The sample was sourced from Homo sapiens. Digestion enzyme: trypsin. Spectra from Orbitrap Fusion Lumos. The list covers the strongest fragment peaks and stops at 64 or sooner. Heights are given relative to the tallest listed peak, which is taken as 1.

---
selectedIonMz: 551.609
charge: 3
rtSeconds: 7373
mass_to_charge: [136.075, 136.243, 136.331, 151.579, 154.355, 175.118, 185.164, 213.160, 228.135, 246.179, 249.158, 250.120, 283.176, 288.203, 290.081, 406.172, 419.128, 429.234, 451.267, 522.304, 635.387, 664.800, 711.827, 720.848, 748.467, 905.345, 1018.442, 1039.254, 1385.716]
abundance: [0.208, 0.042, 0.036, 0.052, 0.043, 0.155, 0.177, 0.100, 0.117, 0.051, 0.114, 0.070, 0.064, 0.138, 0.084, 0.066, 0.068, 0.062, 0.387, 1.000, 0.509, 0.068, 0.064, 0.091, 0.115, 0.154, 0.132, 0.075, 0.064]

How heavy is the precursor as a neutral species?
Evaluating 3 × (m/z − 1.00728) gives 1651.805 Da.

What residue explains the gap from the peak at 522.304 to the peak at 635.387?
Subtraction gives 113.083, which matches the residue mass of leucine or isoleucine (L/I) (113.084).

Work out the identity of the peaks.
175.12: y1, 288.20: y2, 451.27: y3, 522.30: y4, 635.39: y5, 748.47: y6, 228.14: b3, 905.35: b8, 1018.44: b9, 290.08: int(C(cam)E), 136.08: Y immonium

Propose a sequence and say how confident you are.
* GGLMQC(cam)EELIAYLR	99%

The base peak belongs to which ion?
m/z 522.304 is assigned as y4, that is, the last 4 residues (AYLR), charge 1+.

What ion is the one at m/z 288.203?
m/z 288.203 is assigned as y2, that is, the last 2 residues (LR), charge 1+.